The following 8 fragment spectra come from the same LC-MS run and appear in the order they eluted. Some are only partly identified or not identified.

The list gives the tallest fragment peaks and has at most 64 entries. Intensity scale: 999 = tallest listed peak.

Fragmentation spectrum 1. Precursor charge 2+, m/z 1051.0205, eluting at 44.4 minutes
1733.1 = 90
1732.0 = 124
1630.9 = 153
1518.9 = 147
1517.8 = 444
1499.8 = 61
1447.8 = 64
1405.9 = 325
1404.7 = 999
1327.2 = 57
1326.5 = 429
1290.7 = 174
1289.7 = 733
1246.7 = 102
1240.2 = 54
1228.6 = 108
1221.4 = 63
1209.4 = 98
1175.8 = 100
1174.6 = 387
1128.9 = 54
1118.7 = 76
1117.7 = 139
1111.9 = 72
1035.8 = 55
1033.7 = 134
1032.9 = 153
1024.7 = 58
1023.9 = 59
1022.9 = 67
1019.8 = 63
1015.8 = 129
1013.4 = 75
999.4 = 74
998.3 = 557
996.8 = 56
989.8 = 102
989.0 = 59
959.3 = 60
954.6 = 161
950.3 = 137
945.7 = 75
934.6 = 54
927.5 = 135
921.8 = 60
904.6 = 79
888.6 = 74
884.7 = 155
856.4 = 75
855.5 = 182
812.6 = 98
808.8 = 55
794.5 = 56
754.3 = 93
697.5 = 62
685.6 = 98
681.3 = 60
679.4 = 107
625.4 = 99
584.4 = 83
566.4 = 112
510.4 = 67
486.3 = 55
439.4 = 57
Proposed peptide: LAGQTLIDN(deam)GYVTEDYISK (secure, 99%)
Formula: C93H145N21O34 | Bonds covered: 13 of 18 | Taxon: Bacillus subtilis
Labelled peaks:
1733.1 = 90 y15 isotope
1732.0 = 124 y15
1630.9 = 153 y14
1518.9 = 147 y13 isotope
1517.8 = 444 y13
1499.8 = 61 y13-H2O
1447.8 = 64 unknown
1405.9 = 325 y12 isotope
1404.7 = 999 y12
1327.2 = 57 unknown
1326.5 = 429 unknown
1290.7 = 174 y11 isotope
1289.7 = 733 y11
1246.7 = 102 b12
1240.2 = 54 unknown
1228.6 = 108 unknown
1221.4 = 63 unknown
1209.4 = 98 unknown
1175.8 = 100 unknown
1174.6 = 387 y10
1128.9 = 54 unknown
1118.7 = 76 y9 isotope
1117.7 = 139 y9
1111.9 = 72 unknown
1035.8 = 55 unknown
1033.7 = 134 unknown
1032.9 = 153 unknown
1024.7 = 58 unknown
1023.9 = 59 unknown
1022.9 = 67 unknown
1019.8 = 63 unknown
1015.8 = 129 unknown
1013.4 = 75 unknown
999.4 = 74 unknown
998.3 = 557 unknown
996.8 = 56 unknown
989.8 = 102 unknown
989.0 = 59 unknown
959.3 = 60 y17++
954.6 = 161 y8
950.3 = 137 unknown
945.7 = 75 unknown
934.6 = 54 unknown
927.5 = 135 b9
921.8 = 60 unknown
904.6 = 79 unknown
888.6 = 74 unknown
884.7 = 155 unknown
856.4 = 75 y7 isotope
855.5 = 182 y7
812.6 = 98 b8
808.8 = 55 unknown
794.5 = 56 b8-H2O
754.3 = 93 y6
697.5 = 62 b7
685.6 = 98 unknown
681.3 = 60 unknown
679.4 = 107 b7-H2O
625.4 = 99 y5
584.4 = 83 b6
566.4 = 112 b6-H2O
510.4 = 67 y4
486.3 = 55 unknown
439.4 = 57 unknown

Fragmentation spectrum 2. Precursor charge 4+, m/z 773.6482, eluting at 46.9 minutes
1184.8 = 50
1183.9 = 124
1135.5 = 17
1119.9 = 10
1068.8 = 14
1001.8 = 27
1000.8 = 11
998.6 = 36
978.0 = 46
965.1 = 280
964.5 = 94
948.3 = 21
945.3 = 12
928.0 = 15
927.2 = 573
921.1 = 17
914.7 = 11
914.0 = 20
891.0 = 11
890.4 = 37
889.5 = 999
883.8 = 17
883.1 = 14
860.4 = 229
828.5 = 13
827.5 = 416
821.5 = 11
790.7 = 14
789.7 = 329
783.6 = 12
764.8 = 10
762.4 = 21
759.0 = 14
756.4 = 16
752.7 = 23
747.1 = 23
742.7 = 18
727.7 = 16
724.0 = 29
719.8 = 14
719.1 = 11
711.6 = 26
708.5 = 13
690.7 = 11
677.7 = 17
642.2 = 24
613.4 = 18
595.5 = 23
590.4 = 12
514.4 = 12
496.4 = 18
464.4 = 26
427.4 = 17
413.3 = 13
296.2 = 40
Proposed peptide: VTIISVIPSIDTGVC(cam)DAQ(deam)TRRFNEEAAK (outside chance, 35%); else VTIISVIPSIDTGVC(cam)DAQTRRFN(deam)EEAAK (outside chance, 20%); else VTIISVIPSIDTGVC(cam)DAQTR(cit)RFNEEAAK (outside chance, 15%); else VTIISVIPSIDTGVC(cam)DAQTRR(cit)FNEEAAK (outside chance, 10%); else something unlisted (outside chance, 20%)
Positional isomers that this scan does not fully resolve.
Taxon: Bacillus subtilis
Labelled peaks (best match):
1184.8 = 50 unknown
1183.9 = 124 y21++
1135.5 = 17 unknown
1119.9 = 10 unknown
1068.8 = 14 unknown
1001.8 = 27 unknown
1000.8 = 11 unknown
998.6 = 36 unknown
978.0 = 46 unknown
965.1 = 280 unknown
964.5 = 94 y8
948.3 = 21 unknown
945.3 = 12 unknown
928.0 = 15 unknown
927.2 = 573 unknown
921.1 = 17 unknown
914.7 = 11 unknown
914.0 = 20 unknown
891.0 = 11 unknown
890.4 = 37 unknown
889.5 = 999 y24+++ or y15-H2O++
883.8 = 17 unknown
883.1 = 14 unknown
860.4 = 229 y23+++
828.5 = 13 unknown
827.5 = 416 unknown
821.5 = 11 unknown
790.7 = 14 unknown
789.7 = 329 y21+++
783.6 = 12 unknown
764.8 = 10 unknown
762.4 = 21 b21+++
759.0 = 14 unknown
756.4 = 16 unknown
752.7 = 23 unknown
747.1 = 23 unknown
742.7 = 18 unknown
727.7 = 16 unknown
724.0 = 29 unknown
719.8 = 14 unknown
719.1 = 11 unknown
711.6 = 26 y12++
708.5 = 13 unknown
690.7 = 11 unknown
677.7 = 17 unknown
642.2 = 24 unknown
613.4 = 18 unknown
595.5 = 23 b6-H2O
590.4 = 12 unknown
514.4 = 12 unknown
496.4 = 18 unknown
464.4 = 26 unknown
427.4 = 17 unknown
413.3 = 13 unknown
296.2 = 40 b3-H2O

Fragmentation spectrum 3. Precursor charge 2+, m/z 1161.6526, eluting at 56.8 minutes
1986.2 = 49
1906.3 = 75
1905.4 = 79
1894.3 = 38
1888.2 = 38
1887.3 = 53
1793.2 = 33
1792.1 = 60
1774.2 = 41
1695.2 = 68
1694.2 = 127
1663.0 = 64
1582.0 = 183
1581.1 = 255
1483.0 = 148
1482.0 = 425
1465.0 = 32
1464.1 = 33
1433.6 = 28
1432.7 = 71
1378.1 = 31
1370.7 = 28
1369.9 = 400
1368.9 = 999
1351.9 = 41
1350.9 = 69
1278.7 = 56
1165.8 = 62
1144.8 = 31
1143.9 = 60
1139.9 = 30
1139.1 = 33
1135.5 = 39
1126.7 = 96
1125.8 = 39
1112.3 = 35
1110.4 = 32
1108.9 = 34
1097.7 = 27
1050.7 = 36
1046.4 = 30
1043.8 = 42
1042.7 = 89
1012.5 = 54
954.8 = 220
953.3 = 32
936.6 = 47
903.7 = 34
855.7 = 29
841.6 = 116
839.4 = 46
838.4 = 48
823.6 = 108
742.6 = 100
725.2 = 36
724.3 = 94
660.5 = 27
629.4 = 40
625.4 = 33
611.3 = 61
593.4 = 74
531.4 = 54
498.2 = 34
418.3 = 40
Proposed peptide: EAVDTLIVIPNDRILEIVD(cam)K (favoured, 70%); else something unlisted (outside chance, 30%)
Labelled peaks:
1986.2 = 49 b18-H2O
1906.3 = 75 b17 isotope
1905.4 = 79 b17
1894.3 = 38 unknown
1888.2 = 38 unknown
1887.3 = 53 b17-H2O
1793.2 = 33 b16 isotope
1792.1 = 60 b16
1774.2 = 41 b16-H2O
1695.2 = 68 y14 isotope
1694.2 = 127 y14
1663.0 = 64 b15
1582.0 = 183 y13 isotope
1581.1 = 255 y13
1483.0 = 148 y12 isotope
1482.0 = 425 y12
1465.0 = 32 unknown
1464.1 = 33 y12-H2O
1433.6 = 28 unknown
1432.7 = 71 unknown
1378.1 = 31 unknown
1370.7 = 28 unknown
1369.9 = 400 y11 isotope
1368.9 = 999 y11
1351.9 = 41 unknown
1350.9 = 69 y11-H2O
1278.7 = 56 unknown
1165.8 = 62 b11
1144.8 = 31 unknown
1143.9 = 60 unknown
1139.9 = 30 unknown
1139.1 = 33 unknown
1135.5 = 39 unknown
1126.7 = 96 unknown
1125.8 = 39 unknown
1112.3 = 35 unknown
1110.4 = 32 unknown
1108.9 = 34 unknown
1097.7 = 27 unknown
1050.7 = 36 unknown
1046.4 = 30 unknown
1043.8 = 42 y8 isotope
1042.7 = 89 y8
1012.5 = 54 unknown
954.8 = 220 b9 or y16++
953.3 = 32 unknown
936.6 = 47 b9-H2O
903.7 = 34 unknown
855.7 = 29 unknown
841.6 = 116 b8
839.4 = 46 unknown
838.4 = 48 unknown
823.6 = 108 b8-H2O
742.6 = 100 b7
725.2 = 36 b7-H2O isotope
724.3 = 94 b7-H2O
660.5 = 27 y5
629.4 = 40 b6
625.4 = 33 unknown
611.3 = 61 b6-H2O
593.4 = 74 unknown
531.4 = 54 y4
498.2 = 34 b5-H2O
418.3 = 40 y3

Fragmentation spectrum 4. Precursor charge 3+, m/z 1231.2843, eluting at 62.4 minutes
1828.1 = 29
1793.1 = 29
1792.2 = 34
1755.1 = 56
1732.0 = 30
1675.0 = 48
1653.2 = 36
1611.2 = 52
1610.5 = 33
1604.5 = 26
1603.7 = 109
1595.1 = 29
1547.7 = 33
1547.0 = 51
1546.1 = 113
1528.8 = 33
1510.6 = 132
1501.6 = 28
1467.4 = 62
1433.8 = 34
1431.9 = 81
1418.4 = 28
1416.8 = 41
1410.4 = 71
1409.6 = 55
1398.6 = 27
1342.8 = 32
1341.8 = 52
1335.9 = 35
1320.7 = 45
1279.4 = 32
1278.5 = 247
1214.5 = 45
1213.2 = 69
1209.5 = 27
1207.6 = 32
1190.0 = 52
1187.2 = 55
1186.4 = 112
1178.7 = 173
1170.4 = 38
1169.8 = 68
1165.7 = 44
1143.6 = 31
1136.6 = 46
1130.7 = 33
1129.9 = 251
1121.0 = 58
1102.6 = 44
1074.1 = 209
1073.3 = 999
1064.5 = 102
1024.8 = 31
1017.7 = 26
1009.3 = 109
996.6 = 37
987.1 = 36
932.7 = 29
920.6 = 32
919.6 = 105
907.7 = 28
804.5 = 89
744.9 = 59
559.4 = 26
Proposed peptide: AISDVDASDFDALLIPGGFSPDLLR(cit)ADDRPGEFAK (uncertain, 40%); else AISDVDASDFDALLIPGGFSPDLLRADDRPGEFAK picked at isotope +1 (outside chance, 15%); else AISDVDASDFDALLIPGGFSPDLLRADDR(cit)PGEFAK (outside chance, 5%); else something unlisted (uncertain, 40%)
Labelled peaks (best match):
1828.1 = 29 unknown
1793.1 = 29 unknown
1792.2 = 34 unknown
1755.1 = 56 unknown
1732.0 = 30 unknown
1675.0 = 48 unknown
1653.2 = 36 unknown
1611.2 = 52 unknown
1610.5 = 33 unknown
1604.5 = 26 unknown
1603.7 = 109 y14 or y30++
1595.1 = 29 unknown
1547.7 = 33 unknown
1547.0 = 51 unknown
1546.1 = 113 y29++
1528.8 = 33 b15-H2O
1510.6 = 132 y28++
1501.6 = 28 unknown
1467.4 = 62 y27++
1433.8 = 34 b14
1431.9 = 81 unknown
1418.4 = 28 unknown
1416.8 = 41 unknown
1410.4 = 71 unknown
1409.6 = 55 unknown
1398.6 = 27 unknown
1342.8 = 32 unknown
1341.8 = 52 unknown
1335.9 = 35 unknown
1320.7 = 45 unknown
1279.4 = 32 unknown
1278.5 = 247 y24++
1214.5 = 45 unknown
1213.2 = 69 unknown
1209.5 = 27 unknown
1207.6 = 32 b12
1190.0 = 52 unknown
1187.2 = 55 unknown
1186.4 = 112 y22++
1178.7 = 173 unknown
1170.4 = 38 unknown
1169.8 = 68 unknown
1165.7 = 44 unknown
1143.6 = 31 unknown
1136.6 = 46 b11
1130.7 = 33 unknown
1129.9 = 251 y21++
1121.0 = 58 unknown
1102.6 = 44 unknown
1074.1 = 209 unknown
1073.3 = 999 y20++
1064.5 = 102 unknown
1024.8 = 31 unknown
1017.7 = 26 unknown
1009.3 = 109 unknown
996.6 = 37 unknown
987.1 = 36 unknown
932.7 = 29 unknown
920.6 = 32 y8 isotope
919.6 = 105 y8
907.7 = 28 unknown
804.5 = 89 y7
744.9 = 59 unknown
559.4 = 26 unknown

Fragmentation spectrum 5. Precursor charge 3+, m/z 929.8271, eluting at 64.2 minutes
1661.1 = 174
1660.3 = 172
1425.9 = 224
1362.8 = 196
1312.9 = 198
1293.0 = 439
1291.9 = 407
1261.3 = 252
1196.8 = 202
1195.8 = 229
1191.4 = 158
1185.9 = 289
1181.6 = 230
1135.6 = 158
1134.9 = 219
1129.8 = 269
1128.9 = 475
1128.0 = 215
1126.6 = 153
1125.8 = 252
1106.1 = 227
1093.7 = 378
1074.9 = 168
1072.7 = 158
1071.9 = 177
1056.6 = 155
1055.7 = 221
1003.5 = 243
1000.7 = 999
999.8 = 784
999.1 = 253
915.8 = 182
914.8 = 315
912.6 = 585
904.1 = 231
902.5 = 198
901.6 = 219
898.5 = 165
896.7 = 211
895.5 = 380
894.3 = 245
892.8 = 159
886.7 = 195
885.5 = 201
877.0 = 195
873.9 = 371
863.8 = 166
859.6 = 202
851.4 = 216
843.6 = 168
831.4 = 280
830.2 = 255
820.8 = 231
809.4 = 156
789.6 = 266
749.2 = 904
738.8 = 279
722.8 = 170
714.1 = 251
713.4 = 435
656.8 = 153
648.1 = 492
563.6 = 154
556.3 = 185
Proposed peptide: unidentified

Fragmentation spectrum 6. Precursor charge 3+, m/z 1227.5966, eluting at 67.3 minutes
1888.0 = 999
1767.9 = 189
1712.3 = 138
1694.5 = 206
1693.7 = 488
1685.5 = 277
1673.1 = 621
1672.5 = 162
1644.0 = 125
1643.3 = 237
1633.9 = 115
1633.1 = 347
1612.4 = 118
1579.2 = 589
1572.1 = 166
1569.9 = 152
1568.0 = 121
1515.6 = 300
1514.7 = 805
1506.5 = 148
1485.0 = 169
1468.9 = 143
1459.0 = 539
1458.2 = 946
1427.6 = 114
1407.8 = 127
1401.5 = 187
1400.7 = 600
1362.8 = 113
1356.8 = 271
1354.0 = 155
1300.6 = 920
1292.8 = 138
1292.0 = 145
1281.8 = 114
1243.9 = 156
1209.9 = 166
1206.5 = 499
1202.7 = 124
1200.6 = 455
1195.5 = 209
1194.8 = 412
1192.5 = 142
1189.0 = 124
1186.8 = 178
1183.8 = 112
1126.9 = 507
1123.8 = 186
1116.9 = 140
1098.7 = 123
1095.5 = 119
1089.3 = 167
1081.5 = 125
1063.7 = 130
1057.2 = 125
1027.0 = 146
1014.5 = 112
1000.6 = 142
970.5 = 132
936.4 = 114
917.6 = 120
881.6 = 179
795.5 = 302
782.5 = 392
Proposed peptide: M(ox)FTEQLDSIISFAEELNEVN(deam)TDNVEPTTHVLK (uncertain, 55%); else M(ox)FTEQLDSIISFAEELNEVNTDN(deam)VEPTTHVLK (outside chance, 35%); else M(ox)FTEQLDSIISFAEELN(deam)EVNTDNVEPTTHVLK (outside chance, 5%)
Positional isomers that this scan does not fully resolve.
Taxon: Bacillus subtilis
Labelled peaks (best match):
1888.0 = 999 unknown
1767.9 = 189 unknown
1712.3 = 138 unknown
1694.5 = 206 unknown
1693.7 = 488 y30++
1685.5 = 277 unknown
1673.1 = 621 unknown
1672.5 = 162 unknown
1644.0 = 125 unknown
1643.3 = 237 y29++
1633.9 = 115 unknown
1633.1 = 347 unknown
1612.4 = 118 unknown
1579.2 = 589 y28++
1572.1 = 166 unknown
1569.9 = 152 unknown
1568.0 = 121 y14
1515.6 = 300 unknown
1514.7 = 805 y27++
1506.5 = 148 unknown
1485.0 = 169 unknown
1468.9 = 143 y13
1459.0 = 539 unknown
1458.2 = 946 y26++
1427.6 = 114 unknown
1407.8 = 127 unknown
1401.5 = 187 unknown
1400.7 = 600 y25++
1362.8 = 113 unknown
1356.8 = 271 unknown
1354.0 = 155 unknown
1300.6 = 920 y23++
1292.8 = 138 unknown
1292.0 = 145 unknown
1281.8 = 114 unknown
1243.9 = 156 unknown
1209.9 = 166 unknown
1206.5 = 499 unknown
1202.7 = 124 unknown
1200.6 = 455 y21++
1195.5 = 209 unknown
1194.8 = 412 b10
1192.5 = 142 unknown
1189.0 = 124 unknown
1186.8 = 178 unknown
1183.8 = 112 unknown
1126.9 = 507 y20++
1123.8 = 186 unknown
1116.9 = 140 unknown
1098.7 = 123 unknown
1095.5 = 119 unknown
1089.3 = 167 unknown
1081.5 = 125 b9
1063.7 = 130 unknown
1057.2 = 125 unknown
1027.0 = 146 y18++
1014.5 = 112 unknown
1000.6 = 142 unknown
970.5 = 132 unknown
936.4 = 114 b16++
917.6 = 120 unknown
881.6 = 179 b7
795.5 = 302 y7
782.5 = 392 unknown

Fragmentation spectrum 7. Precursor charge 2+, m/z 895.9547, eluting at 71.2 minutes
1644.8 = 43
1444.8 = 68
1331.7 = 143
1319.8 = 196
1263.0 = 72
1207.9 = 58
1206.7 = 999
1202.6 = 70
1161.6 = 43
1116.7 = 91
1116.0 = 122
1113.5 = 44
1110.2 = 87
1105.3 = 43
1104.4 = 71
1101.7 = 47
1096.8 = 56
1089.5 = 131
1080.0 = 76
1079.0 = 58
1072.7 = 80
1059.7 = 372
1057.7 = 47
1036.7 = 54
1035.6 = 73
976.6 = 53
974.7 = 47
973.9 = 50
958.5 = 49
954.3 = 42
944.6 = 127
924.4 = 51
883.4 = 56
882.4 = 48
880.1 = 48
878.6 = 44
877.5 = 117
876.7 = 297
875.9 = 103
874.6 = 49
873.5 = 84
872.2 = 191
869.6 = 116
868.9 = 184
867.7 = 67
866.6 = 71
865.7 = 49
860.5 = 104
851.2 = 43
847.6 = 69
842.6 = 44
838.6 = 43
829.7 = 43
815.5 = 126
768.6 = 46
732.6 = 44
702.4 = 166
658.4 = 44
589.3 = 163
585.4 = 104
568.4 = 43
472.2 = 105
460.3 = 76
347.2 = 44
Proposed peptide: IDDQIFDELLELAEK (secure, 99%)
Formula: C80H127N17O29 | Bonds covered: 10 of 14 | Taxon: Bacillus subtilis
Labelled peaks:
1644.8 = 43 b14
1444.8 = 68 b12
1331.7 = 143 b11
1319.8 = 196 y11
1263.0 = 72 unknown
1207.9 = 58 y10 isotope
1206.7 = 999 y10
1202.6 = 70 b10
1161.6 = 43 unknown
1116.7 = 91 unknown
1116.0 = 122 unknown
1113.5 = 44 unknown
1110.2 = 87 unknown
1105.3 = 43 unknown
1104.4 = 71 unknown
1101.7 = 47 unknown
1096.8 = 56 unknown
1089.5 = 131 b9
1080.0 = 76 unknown
1079.0 = 58 unknown
1072.7 = 80 unknown
1059.7 = 372 y9
1057.7 = 47 unknown
1036.7 = 54 unknown
1035.6 = 73 unknown
976.6 = 53 b8
974.7 = 47 unknown
973.9 = 50 unknown
958.5 = 49 b8-H2O
954.3 = 42 unknown
944.6 = 127 y8
924.4 = 51 unknown
883.4 = 56 unknown
882.4 = 48 unknown
880.1 = 48 unknown
878.6 = 44 unknown
877.5 = 117 unknown
876.7 = 297 unknown
875.9 = 103 unknown
874.6 = 49 unknown
873.5 = 84 unknown
872.2 = 191 unknown
869.6 = 116 unknown
868.9 = 184 unknown
867.7 = 67 unknown
866.6 = 71 unknown
865.7 = 49 unknown
860.5 = 104 unknown
851.2 = 43 unknown
847.6 = 69 b7
842.6 = 44 unknown
838.6 = 43 unknown
829.7 = 43 unknown
815.5 = 126 y7
768.6 = 46 unknown
732.6 = 44 unknown
702.4 = 166 y6
658.4 = 44 unknown
589.3 = 163 y5
585.4 = 104 b5
568.4 = 43 b5-NH3
472.2 = 105 b4
460.3 = 76 y4
347.2 = 44 y3

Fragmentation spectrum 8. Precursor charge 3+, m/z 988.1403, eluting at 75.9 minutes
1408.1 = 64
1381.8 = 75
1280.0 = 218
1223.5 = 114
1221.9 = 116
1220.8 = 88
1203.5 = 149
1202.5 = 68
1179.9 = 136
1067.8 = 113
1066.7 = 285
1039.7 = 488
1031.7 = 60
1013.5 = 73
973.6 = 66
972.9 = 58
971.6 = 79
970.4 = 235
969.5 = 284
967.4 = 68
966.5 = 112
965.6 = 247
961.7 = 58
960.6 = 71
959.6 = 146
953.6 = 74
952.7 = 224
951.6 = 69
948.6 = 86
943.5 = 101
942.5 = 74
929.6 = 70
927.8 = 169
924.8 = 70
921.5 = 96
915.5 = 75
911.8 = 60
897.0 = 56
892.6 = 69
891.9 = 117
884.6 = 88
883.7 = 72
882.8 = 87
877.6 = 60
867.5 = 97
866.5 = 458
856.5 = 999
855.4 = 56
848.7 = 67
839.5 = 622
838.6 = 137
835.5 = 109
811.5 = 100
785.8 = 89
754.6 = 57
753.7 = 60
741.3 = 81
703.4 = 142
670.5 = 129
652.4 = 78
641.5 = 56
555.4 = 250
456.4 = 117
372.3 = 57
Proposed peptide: FNFSDDSAETNVNEVLITVYDALQEK picked at isotope +1 (probable, 90%)
Formula: C130H197N31O48 | Bonds covered: 12 of 25 | Taxon: Bacillus subtilis
Labelled peaks:
1408.1 = 64 unknown
1381.8 = 75 unknown
1280.0 = 218 b23++
1223.5 = 114 b22++
1221.9 = 116 unknown
1220.8 = 88 unknown
1203.5 = 149 unknown
1202.5 = 68 unknown
1179.9 = 136 y10
1067.8 = 113 y9 isotope
1066.7 = 285 y9
1039.7 = 488 y18++
1031.7 = 60 unknown
1013.5 = 73 b9
973.6 = 66 unknown
972.9 = 58 unknown
971.6 = 79 unknown
970.4 = 235 unknown
969.5 = 284 unknown
967.4 = 68 unknown
966.5 = 112 y8 isotope
965.6 = 247 y8
961.7 = 58 unknown
960.6 = 71 unknown
959.6 = 146 unknown
953.6 = 74 unknown
952.7 = 224 unknown
951.6 = 69 unknown
948.6 = 86 b17++ or y8-NH3
943.5 = 101 unknown
942.5 = 74 unknown
929.6 = 70 unknown
927.8 = 169 unknown
924.8 = 70 y16++
921.5 = 96 unknown
915.5 = 75 unknown
911.8 = 60 unknown
897.0 = 56 unknown
892.6 = 69 unknown
891.9 = 117 b16++
884.6 = 88 b8
883.7 = 72 unknown
882.8 = 87 unknown
877.6 = 60 unknown
867.5 = 97 unknown
866.5 = 458 y7
856.5 = 999 a8
855.4 = 56 unknown
848.7 = 67 unknown
839.5 = 622 unknown
838.6 = 137 unknown
835.5 = 109 b15++
811.5 = 100 unknown
785.8 = 89 b14++
754.6 = 57 unknown
753.7 = 60 unknown
741.3 = 81 unknown
703.4 = 142 y6
670.5 = 129 unknown
652.4 = 78 unknown
641.5 = 56 unknown
555.4 = 250 unknown
456.4 = 117 unknown
372.3 = 57 unknown

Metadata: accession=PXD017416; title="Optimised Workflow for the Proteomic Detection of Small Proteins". The specimen is from Bacillus subtilis subsp. subtilis str. 168. Peptides were produced with trypsin as the protease. The method of fragmentation was CID. The fragment scans are low resolution (about ±0.5 m/z).